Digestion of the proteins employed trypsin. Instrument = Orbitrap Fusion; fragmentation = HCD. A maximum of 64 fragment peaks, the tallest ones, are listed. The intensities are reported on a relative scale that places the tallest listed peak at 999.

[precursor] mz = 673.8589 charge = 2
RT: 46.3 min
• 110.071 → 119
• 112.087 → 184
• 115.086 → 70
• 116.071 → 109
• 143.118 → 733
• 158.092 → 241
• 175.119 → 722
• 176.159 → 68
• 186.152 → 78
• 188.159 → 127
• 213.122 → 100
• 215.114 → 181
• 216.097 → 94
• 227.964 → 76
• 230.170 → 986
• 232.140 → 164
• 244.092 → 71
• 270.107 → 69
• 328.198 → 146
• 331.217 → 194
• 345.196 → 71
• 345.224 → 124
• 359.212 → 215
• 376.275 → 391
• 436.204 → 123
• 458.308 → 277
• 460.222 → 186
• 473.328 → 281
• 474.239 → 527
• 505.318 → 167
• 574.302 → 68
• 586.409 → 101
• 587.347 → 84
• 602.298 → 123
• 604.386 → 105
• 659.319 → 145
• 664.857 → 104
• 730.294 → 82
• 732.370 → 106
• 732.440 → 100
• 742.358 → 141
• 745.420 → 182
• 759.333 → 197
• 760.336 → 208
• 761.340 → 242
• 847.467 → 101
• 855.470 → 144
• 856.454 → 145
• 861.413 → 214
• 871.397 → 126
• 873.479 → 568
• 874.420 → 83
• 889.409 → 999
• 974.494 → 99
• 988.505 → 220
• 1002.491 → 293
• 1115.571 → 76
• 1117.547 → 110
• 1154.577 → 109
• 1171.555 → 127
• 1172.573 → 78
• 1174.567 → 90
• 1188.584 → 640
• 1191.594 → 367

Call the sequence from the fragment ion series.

The neutral mass is 1345.703 Da for the 2+ precursor at m/z 673.8589.

The y ladder begins at 19.018 (water plus a proton) and is read from the C-terminus:
y1 175.119: +156.101 = R
y2 232.140: +57.021 = G
y3 345.224: +113.084 = L/I
y4 458.308: +113.084 = L/I
y5 587.347: +129.039 = E
y7 745.420: +158.073 = maybe A + S, or G + T; order not shown
y8 873.479: +128.059 = Q
y9 988.505: +115.026 = D
Delta (MH+ - last y): 358.21 = E with the terminal +229.16

b series, N-terminal end first, starting from the mass of a proton (1.007):
b1 359.212: +358.205 = E with the terminal +229.16
b2 474.239: +115.027 = D
b3 602.298: +128.059 = Q
b4 659.319: +57.021 = G
b6 889.409: +230.090 = maybe E + T, or M + V; order not shown
b7 1002.491: +113.082 = L/I
b8 1115.571: +113.080 = L/I
Whole peptide (MH+, less water) minus the last b ion: 213.13 = maybe G + R, or N + V; order not shown

Between the cleavages of b 659.319 and y 587.347, by the precursor mass: 101.05 = T

The match is [TMT6plex]-EDQGTEILGR (calculated mass 1345.704 Da). The ladders do not distinguish L from I.

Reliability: confident
Fragment annotation: 112.087 [immonium R-NH3] | 158.092 [y(1)-NH3] | 175.119 [y(1)] | 215.114 [y(2)-NH3] | 216.097 [internal DQ-CO] | 230.170 [intact tag] | 232.140 [y(2)] | 244.092 [internal DQ] | 328.198 [y(3)-NH3] | 331.217 [a(1)] | 345.224 [y(3)] | 359.212 [b(1)] | 458.308 [y(4)] | 474.239 [b(2)] | 574.302 [a(3)] | 587.347 [y(5)] | 602.298 [b(3)] | 659.319 [b(4)] | 664.857 [precursor-H2O(2+)] | 742.358 [b(5)-H2O] | 745.420 [y(7)] | 855.470 [y(8)-H2O] | 856.454 [y(8)-NH3] | 861.413 [a(6)] | 871.397 [b(6)-H2O] | 873.479 [y(8)] | 889.409 [b(6)] | 974.494 [a(7)] | 988.505 [y(9)] | 1002.491 [b(7)] | 1115.571 [b(8)] | 1154.577 [b(9)-H2O]